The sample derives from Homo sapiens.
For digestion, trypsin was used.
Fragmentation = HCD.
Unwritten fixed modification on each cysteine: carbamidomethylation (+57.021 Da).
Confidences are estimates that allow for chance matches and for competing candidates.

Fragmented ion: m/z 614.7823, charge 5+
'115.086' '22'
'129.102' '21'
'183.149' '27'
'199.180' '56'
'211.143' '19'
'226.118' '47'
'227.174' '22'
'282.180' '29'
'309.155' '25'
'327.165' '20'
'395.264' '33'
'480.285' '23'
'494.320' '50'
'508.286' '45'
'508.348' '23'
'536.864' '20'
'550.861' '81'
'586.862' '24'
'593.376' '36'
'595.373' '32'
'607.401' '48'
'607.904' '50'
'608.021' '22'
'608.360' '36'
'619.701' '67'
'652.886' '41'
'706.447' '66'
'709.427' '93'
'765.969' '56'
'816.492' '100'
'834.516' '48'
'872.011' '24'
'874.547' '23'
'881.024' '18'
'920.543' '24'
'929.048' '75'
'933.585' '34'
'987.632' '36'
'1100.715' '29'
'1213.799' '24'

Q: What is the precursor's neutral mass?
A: From (m/z − 1.00728) × 5 we get 3068.875 Da.

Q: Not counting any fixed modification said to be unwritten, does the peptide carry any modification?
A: No, nothing to report.

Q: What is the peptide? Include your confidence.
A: LLKTHLPLALLPQTLLDQKVKVVYVAR 99%

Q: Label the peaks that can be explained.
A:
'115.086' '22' n/a
'129.102' '21' n/a
'183.149' '27' internal-LP-CO
'199.180' '56' a2
'211.143' '19' internal-LP
'226.118' '47' internal-PQ
'227.174' '22' b2
'282.180' '29' internal-PLA
'309.155' '25' internal-PQT-H2O
'327.165' '20' internal-PQT
'395.264' '33' internal-LPLA
'480.285' '23' n/a
'494.320' '50' b9^2
'508.286' '45' y4
'508.348' '23' internal-PLALL
'536.864' '20' n/a
'550.861' '81' b10^2
'586.862' '24' y10-NH3^2
'593.376' '36' b5
'595.373' '32' y10^2
'607.401' '48' b11^2
'607.904' '50' b11^2 13C
'608.021' '22' n/a
'608.360' '36' n/a
'619.701' '67' y16^3
'652.886' '41' y11^2
'706.447' '66' n/a
'709.427' '93' y12^2
'765.969' '56' y13^2
'816.492' '100' y14^2
'834.516' '48' y7
'872.011' '24' y15-NH3^2
'874.547' '23' n/a
'881.024' '18' n/a
'920.543' '24' y16-NH3^2
'929.048' '75' y16^2
'933.585' '34' y8
'987.632' '36' b9
'1100.715' '29' b10
'1213.799' '24' b11

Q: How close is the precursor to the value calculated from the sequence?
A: The deviation from the calculated m/z of 614.7841 is -2.9 ppm.